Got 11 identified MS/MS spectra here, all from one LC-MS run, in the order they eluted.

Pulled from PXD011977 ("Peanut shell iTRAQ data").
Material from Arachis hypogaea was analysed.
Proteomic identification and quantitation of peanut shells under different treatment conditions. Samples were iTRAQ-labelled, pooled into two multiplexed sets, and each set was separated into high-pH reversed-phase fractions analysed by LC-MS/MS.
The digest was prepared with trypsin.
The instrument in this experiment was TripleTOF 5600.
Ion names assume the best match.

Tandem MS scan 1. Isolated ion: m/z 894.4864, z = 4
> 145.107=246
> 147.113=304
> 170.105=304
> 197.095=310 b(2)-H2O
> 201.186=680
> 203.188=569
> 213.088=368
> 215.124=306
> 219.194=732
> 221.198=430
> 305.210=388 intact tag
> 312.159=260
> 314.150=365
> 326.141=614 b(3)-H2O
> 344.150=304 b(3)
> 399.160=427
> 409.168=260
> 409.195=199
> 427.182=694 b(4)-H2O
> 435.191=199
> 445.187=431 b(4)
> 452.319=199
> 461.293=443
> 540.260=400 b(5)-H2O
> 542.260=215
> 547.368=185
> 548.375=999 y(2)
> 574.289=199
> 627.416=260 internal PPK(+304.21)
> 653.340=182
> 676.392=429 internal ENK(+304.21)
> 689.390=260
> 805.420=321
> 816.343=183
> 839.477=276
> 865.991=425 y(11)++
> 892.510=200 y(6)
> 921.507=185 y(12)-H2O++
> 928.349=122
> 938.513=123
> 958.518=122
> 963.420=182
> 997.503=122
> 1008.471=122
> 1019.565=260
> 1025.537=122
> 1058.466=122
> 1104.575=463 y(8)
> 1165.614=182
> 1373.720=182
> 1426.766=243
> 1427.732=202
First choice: (+42.01)-ATETLEENK(+304.21)PQQEPPK(+304.21)PDADSAPK(+304.21)
Reliability: 90%
Alternatives: none
Molecular formula: C134[13C]21H252N39[15N]3O53
Measured neutral mass: 3573.916 Da
Residues whose order the peaks leave open: A1-E3, L5-E13, P14-K16, P17-D18, A19-A22, P23-K24

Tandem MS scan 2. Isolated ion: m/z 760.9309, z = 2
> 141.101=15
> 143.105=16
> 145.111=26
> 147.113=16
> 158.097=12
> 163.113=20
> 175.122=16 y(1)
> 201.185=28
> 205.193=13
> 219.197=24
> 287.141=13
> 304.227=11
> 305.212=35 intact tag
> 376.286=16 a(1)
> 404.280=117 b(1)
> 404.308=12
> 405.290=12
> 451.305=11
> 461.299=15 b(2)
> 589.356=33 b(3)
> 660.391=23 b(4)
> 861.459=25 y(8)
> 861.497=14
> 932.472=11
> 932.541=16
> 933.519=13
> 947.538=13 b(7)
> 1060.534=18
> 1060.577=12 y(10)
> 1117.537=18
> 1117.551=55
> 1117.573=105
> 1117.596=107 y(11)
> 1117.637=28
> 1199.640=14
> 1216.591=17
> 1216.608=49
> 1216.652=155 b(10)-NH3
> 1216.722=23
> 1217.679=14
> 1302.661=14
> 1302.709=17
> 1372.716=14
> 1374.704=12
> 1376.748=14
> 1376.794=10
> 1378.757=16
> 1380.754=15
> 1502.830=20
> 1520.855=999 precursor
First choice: (+304.21)-VGQASSLSAQIR
Reliability: 99%
Alternatives: none
Molecular formula: C57[13C]7H113N20[15N]O21
Measured neutral mass: 1519.847 Da
Residues whose order the peaks leave open: S5-L7, S8-I11

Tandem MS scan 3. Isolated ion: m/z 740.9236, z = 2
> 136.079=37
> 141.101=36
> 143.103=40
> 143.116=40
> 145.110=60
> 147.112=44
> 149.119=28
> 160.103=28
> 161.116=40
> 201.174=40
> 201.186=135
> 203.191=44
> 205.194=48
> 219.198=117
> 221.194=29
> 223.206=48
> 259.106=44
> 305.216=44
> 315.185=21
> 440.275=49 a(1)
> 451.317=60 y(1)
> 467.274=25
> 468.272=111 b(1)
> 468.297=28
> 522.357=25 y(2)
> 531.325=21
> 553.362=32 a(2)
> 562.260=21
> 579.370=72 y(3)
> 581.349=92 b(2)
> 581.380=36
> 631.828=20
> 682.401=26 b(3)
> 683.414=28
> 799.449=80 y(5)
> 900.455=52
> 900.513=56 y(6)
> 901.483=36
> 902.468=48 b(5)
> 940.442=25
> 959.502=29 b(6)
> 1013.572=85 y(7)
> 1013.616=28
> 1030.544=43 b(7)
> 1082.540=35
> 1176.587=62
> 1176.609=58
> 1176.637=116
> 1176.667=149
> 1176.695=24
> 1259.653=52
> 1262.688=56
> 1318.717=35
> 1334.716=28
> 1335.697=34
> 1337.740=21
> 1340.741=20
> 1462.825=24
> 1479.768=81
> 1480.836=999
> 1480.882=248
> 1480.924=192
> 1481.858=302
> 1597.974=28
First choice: (+304.21)-YLTGYGAK(+304.21)
Reliability: 90%
Alternatives: none
Molecular formula: C55[13C]14H109N15[15N]2O18
Measured neutral mass: 1479.833 Da
Residues whose order the peaks leave open: G4-Y5

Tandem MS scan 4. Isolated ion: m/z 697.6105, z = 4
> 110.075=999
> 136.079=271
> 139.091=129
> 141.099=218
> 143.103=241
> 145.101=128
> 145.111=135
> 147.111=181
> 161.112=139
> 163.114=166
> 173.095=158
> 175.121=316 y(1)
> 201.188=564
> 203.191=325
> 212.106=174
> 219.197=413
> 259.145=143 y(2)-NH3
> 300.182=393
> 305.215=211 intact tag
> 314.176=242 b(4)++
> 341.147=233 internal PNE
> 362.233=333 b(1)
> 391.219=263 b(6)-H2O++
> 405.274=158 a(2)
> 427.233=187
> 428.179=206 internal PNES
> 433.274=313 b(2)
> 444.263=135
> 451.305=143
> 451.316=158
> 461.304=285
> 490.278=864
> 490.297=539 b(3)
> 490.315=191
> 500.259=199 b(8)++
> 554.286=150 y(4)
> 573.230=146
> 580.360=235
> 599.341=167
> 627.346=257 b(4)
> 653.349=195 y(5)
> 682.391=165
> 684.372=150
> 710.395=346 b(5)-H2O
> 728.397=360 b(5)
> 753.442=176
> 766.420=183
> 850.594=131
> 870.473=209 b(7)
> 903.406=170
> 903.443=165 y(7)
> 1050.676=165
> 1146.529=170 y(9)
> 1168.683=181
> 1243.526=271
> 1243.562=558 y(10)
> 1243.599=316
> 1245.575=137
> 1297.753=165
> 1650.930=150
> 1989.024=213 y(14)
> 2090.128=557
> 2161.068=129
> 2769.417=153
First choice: (+304.21)-GAGHTAAELK(+304.21)PNESYVMFTR
Reliability: 99%
Alternatives: none
Molecular formula: C109[13C]14H195N33[15N]2O36S
Measured neutral mass: 2786.413 Da
Residues whose order the peaks leave open: L9-K10, N12-E13, S14-Y15, M17-T19

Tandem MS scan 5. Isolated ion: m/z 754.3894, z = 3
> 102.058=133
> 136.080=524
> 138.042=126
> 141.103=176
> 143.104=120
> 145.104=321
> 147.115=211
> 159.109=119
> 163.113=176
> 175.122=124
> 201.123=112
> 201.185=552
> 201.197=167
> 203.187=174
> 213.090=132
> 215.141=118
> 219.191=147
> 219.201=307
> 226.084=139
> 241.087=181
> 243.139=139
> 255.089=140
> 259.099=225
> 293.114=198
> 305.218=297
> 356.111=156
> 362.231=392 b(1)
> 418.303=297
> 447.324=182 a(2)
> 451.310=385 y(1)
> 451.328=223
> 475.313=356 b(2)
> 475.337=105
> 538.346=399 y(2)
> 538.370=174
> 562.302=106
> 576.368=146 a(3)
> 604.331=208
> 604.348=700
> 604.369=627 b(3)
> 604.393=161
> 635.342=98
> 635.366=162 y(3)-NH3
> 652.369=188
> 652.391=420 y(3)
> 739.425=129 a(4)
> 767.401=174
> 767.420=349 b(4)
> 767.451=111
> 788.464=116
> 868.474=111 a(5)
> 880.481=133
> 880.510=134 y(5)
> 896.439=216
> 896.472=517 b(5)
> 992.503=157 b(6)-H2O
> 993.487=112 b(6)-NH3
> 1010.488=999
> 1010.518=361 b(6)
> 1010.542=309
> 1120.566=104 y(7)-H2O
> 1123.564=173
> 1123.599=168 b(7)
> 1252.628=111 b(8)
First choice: (+304.21)-GLEYENIEEDLNSK(+304.21)
Reliability: 99%
Alternatives: none
Molecular formula: C84[13C]14H157N23[15N]2O35
Measured neutral mass: 2260.146 Da
Residues whose order the peaks leave open: D10-L11

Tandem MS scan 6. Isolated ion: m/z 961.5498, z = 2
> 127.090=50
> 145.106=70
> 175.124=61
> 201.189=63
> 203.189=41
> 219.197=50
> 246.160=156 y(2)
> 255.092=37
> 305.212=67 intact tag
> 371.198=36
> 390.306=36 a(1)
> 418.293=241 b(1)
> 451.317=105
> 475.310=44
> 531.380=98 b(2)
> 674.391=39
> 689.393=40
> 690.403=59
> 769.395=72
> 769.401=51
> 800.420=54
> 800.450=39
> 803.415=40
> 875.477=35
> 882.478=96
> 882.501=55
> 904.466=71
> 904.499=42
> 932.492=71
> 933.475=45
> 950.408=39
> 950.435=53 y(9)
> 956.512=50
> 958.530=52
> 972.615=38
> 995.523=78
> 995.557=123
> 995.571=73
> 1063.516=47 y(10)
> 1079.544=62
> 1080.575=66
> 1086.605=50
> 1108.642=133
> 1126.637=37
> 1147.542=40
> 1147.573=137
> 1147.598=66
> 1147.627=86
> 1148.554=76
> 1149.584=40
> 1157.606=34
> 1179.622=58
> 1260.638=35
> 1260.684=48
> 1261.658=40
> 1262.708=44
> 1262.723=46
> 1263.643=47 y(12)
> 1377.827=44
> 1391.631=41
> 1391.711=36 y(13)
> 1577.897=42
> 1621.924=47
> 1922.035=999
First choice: (+304.21)-IIQSLLAGGFEQDAR
Reliability: 90%
Alternatives: none
Molecular formula: C78[13C]7H140N23[15N]O26
Protein: PROP1-like PPR domain-containing protein (Ahy_B06g086126, A0A444YWU7)
Protein's organism: Arachis hypogaea
Measured neutral mass: 1921.085 Da
Residues whose order the peaks leave open: S4-L5, A7-D13, A14-R15

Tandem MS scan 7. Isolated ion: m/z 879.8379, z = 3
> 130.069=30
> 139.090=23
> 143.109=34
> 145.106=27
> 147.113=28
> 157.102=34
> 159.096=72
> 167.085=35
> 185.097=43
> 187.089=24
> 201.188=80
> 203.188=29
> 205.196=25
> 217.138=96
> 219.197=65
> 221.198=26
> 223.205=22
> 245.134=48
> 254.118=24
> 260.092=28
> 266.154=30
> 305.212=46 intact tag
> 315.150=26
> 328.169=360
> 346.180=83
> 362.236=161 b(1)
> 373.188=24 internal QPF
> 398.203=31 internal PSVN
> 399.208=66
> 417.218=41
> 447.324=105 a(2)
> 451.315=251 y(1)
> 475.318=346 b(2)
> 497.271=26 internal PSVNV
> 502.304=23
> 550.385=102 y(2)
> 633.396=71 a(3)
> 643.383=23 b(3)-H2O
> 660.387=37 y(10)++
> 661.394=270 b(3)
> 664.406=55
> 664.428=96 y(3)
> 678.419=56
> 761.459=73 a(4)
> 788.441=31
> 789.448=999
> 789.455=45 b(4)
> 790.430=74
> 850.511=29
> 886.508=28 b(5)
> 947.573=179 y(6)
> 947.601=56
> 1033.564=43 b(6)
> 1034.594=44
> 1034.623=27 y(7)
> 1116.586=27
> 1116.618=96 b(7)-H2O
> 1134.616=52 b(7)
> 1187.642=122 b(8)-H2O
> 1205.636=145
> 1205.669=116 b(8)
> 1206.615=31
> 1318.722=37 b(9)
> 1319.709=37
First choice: (+304.21)-GLWQPFTALLGDSPSVNVK(+304.21)
Reliability: 99%
Alternatives: none
Molecular formula: C108[13C]14H193N29[15N]2O33
Measured neutral mass: 2636.492 Da
Residues whose order the peaks leave open: L10-D12, P14-V16

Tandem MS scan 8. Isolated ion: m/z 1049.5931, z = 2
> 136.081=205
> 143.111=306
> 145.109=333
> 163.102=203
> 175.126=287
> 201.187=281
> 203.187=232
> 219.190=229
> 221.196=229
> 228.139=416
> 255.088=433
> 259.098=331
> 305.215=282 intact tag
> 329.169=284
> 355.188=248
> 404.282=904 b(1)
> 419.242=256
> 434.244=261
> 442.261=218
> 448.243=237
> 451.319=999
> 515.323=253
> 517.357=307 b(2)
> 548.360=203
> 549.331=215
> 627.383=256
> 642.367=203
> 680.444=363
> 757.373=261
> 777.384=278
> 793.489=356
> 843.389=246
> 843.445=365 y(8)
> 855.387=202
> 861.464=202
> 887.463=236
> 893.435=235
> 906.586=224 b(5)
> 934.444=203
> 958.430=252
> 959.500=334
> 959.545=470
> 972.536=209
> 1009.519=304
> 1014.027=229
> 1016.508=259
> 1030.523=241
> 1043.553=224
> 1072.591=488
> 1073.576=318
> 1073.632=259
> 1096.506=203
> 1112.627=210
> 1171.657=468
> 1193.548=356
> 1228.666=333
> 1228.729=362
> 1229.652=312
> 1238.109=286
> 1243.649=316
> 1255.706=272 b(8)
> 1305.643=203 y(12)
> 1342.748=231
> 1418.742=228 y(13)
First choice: (+304.21)-VLYLLSFDTANEPVGR
Reliability: 90%
Alternatives: none
Molecular formula: C89[13C]7H152N23[15N]O28
Measured neutral mass: 2097.172 Da
Residues whose order the peaks leave open: S6-D8, T9-R16

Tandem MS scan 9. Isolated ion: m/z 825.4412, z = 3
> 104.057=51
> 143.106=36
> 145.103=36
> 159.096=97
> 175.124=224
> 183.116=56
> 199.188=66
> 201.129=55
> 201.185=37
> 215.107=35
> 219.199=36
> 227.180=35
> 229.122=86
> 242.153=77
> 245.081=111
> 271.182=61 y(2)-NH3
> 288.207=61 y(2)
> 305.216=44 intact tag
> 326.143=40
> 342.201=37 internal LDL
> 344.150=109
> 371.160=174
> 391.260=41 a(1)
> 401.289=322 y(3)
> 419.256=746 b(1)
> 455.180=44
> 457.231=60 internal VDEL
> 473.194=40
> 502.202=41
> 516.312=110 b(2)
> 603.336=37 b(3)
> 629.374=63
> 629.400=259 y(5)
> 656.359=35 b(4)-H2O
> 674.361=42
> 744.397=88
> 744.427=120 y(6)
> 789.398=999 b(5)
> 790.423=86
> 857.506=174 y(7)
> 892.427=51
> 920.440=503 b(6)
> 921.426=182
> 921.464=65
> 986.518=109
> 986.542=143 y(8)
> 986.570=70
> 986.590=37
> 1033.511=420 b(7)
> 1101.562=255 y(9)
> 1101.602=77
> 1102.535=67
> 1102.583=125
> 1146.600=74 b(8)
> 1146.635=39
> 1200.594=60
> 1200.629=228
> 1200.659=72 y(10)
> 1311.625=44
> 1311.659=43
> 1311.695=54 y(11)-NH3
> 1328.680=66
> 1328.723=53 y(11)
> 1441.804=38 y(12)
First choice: (+304.21)-NPSADMLLQVDELDLDLIR
Reliability: 99%
Alternatives: none
Molecular formula: C100[13C]7H180N27[15N]O36S
Measured neutral mass: 2473.302 Da
Residues whose order the peaks leave open: A4-D5, L15-D16, I18-R19

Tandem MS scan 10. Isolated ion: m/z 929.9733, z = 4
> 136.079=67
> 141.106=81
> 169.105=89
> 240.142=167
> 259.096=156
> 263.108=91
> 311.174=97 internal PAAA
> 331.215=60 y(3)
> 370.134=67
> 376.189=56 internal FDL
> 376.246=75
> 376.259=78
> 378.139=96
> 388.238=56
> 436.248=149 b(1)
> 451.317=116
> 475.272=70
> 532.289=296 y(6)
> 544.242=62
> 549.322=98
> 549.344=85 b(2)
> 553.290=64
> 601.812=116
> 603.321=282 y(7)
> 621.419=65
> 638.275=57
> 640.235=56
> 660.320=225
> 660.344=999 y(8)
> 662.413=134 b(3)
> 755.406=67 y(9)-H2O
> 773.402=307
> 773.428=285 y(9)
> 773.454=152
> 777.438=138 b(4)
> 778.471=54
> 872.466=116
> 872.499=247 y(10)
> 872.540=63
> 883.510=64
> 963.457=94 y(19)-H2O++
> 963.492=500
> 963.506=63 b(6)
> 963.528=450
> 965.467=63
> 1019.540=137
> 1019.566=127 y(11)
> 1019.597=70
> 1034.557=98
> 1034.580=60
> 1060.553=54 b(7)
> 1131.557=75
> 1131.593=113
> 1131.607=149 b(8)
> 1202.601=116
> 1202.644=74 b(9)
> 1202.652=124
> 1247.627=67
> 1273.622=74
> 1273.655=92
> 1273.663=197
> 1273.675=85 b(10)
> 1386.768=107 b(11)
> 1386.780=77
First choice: (+304.21)-MLIDGEPAAALEEEATDFDFDLFVIGAGSGGVR
Reliability: 99%
Alternatives: none
Molecular formula: C158[13C]7H254N39[15N]O55S
Measured neutral mass: 3715.864 Da
Residues whose order the peaks leave open: G5-E6, E12-L22, G28-G30, G31-R33

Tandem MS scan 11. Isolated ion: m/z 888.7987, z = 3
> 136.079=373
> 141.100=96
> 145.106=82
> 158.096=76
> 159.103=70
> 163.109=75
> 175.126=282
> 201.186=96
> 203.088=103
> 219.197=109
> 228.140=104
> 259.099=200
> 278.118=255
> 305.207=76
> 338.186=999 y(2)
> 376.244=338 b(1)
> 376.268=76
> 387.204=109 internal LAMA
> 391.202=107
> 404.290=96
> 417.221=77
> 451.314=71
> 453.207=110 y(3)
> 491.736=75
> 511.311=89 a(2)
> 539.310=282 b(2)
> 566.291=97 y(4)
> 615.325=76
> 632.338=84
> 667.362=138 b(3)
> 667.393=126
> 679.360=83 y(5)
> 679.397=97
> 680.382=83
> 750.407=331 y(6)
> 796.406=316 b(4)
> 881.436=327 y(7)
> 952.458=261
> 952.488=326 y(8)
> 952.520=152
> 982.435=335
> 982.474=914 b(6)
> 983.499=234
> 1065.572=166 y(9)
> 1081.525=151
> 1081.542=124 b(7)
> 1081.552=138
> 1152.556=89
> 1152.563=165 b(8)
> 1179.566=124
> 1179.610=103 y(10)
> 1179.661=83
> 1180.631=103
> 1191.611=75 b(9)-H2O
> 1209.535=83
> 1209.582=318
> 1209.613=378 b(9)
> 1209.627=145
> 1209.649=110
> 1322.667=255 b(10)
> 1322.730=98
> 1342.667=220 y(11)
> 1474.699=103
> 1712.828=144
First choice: (+304.21)-AYQEADVAGLYNLAMAIIDYR
Reliability: 99%
Alternatives: none
Molecular formula: C113[13C]7H186N29[15N]O36S
Protein: Clustered mitochondria protein homolog (Ahy_A08g040321, A0A445BZL8)
Protein's organism: Arachis hypogaea
Measured neutral mass: 2663.374 Da
Residues whose order the peaks leave open: A5-D6, Y20-R21